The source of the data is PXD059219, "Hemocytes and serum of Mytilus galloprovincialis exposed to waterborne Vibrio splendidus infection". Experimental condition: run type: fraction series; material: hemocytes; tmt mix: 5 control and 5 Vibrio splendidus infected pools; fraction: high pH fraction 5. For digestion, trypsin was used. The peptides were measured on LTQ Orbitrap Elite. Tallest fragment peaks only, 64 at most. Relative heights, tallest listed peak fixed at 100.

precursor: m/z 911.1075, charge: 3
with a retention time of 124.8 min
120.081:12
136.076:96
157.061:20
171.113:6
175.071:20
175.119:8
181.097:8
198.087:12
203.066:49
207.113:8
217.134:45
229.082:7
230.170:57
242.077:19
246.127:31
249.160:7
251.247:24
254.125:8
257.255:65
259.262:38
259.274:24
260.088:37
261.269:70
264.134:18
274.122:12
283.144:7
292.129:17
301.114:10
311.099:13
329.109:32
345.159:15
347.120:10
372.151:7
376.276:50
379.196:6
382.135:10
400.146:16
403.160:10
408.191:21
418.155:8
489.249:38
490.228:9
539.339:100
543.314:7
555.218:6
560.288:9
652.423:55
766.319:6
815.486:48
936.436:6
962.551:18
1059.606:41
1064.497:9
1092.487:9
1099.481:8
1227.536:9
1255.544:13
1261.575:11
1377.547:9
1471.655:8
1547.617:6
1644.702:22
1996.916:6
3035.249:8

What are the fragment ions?
120.081 is imm F, 136.076 is imm Y, 175.071 is a2, 203.066 is b2, 230.170 is tag ion, 242.077 is b3-H2O, 260.088 is b3, 264.134 is internal YQ-CO, 292.129 is internal YQ, 329.109 is b4-H2O, 347.120 is b4, 376.276 is y1, 400.146 is b5-H2O, 408.191 is internal PFY, 418.155 is b5, 490.228 is internal PTYQ, 539.339 is y2, 652.423 is y3, 815.486 is y4, 962.551 is y5, 1059.606 is y6

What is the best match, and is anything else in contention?
SDGSAYNSMNRPTYQPFYLYK[TMT6plex]
Conf.: 99%

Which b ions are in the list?
b2, b3, b4 and b5.

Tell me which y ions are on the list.
y1, y2, y3, y4, y5 and y6.

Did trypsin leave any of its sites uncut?
No site was missed.

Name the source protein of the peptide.
Apextrin C-terminal domain-containing protein (AM593_08842, A0A3L5TSM3), residues 144 to 164.